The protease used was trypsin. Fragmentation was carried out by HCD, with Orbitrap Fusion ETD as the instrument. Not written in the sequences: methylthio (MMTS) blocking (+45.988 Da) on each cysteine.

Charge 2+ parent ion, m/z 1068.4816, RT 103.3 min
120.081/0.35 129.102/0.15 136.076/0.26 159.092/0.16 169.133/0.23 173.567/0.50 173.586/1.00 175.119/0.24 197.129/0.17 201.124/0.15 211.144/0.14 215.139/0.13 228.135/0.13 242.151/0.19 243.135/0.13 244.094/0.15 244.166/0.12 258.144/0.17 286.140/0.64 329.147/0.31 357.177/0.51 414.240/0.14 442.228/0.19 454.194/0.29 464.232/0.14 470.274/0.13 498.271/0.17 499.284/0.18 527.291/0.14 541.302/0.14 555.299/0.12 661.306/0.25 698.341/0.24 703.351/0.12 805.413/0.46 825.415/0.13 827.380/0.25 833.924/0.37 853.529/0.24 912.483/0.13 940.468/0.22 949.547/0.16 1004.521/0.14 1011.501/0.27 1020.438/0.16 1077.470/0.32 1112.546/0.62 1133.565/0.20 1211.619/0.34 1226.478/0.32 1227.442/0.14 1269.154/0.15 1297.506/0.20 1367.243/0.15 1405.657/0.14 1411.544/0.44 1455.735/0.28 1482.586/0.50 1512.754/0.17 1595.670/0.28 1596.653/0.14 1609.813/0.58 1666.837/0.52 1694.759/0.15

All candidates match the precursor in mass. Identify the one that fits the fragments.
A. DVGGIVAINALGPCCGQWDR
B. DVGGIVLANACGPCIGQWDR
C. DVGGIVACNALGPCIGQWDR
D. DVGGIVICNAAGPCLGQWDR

Answer: B
Ion matches (b and y): 10 for A, 13 for B, 9 for C and 10 for D.

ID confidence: 0.99
Fragment matches: 175.119 [y1], 661.306 [y5], 1020.438 [y8], 1077.470 [y9], 1226.478 [y10], 1297.506 [y11], 1411.544 [y12], 1482.586 [y13], 1595.670 [y14], 1694.759 [y15], 329.147 [b4], 442.228 [b5], 541.302 [b6], 414.240 [a5], 228.135 [int(GGI)], 159.092 [imm W]
Looks chimeric with: DGLALGPGPFVTALEYATDTK, 2+, precursor 1068.55. Ions: 286.140 [b3], 357.177 [b4], 698.341 [y6], 827.380 [y7], 940.468 [y8], 1011.501 [y9], 1211.619 [y11], 1609.813 [y15], 1666.837 [y16]